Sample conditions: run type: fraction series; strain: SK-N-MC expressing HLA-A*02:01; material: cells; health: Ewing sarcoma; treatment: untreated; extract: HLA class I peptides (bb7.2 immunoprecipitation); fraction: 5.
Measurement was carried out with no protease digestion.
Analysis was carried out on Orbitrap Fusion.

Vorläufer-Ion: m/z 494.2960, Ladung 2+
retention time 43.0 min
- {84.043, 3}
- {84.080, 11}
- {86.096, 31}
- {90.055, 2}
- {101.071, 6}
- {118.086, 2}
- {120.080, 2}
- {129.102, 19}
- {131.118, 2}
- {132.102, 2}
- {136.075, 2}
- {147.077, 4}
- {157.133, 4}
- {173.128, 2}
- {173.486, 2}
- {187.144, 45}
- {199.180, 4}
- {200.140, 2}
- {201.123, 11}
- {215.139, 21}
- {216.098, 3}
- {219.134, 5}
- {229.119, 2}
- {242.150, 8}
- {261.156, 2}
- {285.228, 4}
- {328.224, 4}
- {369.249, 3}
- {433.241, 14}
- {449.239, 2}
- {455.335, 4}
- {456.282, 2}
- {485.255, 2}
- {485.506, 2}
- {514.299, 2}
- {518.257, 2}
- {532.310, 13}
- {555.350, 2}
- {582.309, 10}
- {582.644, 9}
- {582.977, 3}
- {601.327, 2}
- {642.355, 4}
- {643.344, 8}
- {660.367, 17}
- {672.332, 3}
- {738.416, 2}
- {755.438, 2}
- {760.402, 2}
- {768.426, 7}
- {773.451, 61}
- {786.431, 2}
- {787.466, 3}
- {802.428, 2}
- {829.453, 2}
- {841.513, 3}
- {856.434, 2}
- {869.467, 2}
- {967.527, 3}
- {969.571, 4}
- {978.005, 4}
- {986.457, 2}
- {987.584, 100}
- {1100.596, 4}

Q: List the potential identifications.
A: TLLQVKGTGA
Match confidence: confident

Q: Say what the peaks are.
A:
- 987.584: prec
- 773.451: y8
- 187.144: a2
- 86.096: imm L/I
- 215.139: b2
- 660.367: y7
- 433.241: y5
- 532.310: y6
- 84.080: imm K-NH3
- 242.150: internal LQ
- 643.344: y7-NH3
- 101.071: imm Q
- 642.355: y7-H2O
- 328.224: b3
- 147.077: y2
- 84.043: imm Q-NH3
- 841.513: b8
- 216.098: internal GTG
- 755.438: y8-H2O
- 514.299: y6-H2O
- 456.282: b4
- 555.350: b5
- 90.055: y1